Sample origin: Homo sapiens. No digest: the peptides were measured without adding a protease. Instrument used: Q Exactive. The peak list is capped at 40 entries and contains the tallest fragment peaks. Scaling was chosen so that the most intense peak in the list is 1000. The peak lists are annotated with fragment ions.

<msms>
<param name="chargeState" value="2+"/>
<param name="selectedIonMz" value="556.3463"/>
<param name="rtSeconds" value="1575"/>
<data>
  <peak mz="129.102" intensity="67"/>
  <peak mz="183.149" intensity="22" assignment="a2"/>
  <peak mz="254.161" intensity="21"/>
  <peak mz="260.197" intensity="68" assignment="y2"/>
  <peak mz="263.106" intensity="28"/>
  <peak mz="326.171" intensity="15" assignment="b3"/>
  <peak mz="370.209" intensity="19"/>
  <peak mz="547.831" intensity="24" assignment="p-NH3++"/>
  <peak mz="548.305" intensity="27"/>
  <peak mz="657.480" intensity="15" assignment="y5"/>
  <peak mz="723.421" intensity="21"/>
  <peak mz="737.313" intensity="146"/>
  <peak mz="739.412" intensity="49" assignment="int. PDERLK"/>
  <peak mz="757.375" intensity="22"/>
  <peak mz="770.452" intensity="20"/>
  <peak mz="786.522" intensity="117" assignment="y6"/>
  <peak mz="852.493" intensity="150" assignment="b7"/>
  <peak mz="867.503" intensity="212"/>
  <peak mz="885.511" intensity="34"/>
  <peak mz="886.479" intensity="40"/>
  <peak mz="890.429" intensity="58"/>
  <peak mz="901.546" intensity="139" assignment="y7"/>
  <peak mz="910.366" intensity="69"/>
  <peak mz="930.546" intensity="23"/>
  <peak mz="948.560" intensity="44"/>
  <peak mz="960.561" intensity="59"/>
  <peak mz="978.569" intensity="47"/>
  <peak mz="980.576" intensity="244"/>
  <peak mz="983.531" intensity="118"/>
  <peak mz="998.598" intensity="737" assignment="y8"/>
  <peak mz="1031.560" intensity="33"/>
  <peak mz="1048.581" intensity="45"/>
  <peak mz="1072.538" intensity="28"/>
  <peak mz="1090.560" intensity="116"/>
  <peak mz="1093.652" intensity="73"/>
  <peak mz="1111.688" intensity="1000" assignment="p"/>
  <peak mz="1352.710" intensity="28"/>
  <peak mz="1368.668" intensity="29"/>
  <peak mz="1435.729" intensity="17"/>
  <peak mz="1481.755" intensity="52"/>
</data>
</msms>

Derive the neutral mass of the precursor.
First m/z − 1.00728, then × 2: 1110.678 Da.

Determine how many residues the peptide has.
It has 9 residues.

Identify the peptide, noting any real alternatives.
{"LPDERLKKL": 0.98}

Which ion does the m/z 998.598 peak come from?
The signal at m/z 998.598 is annotated y8: the last 8 residues (PDERLKKL), charge 1+.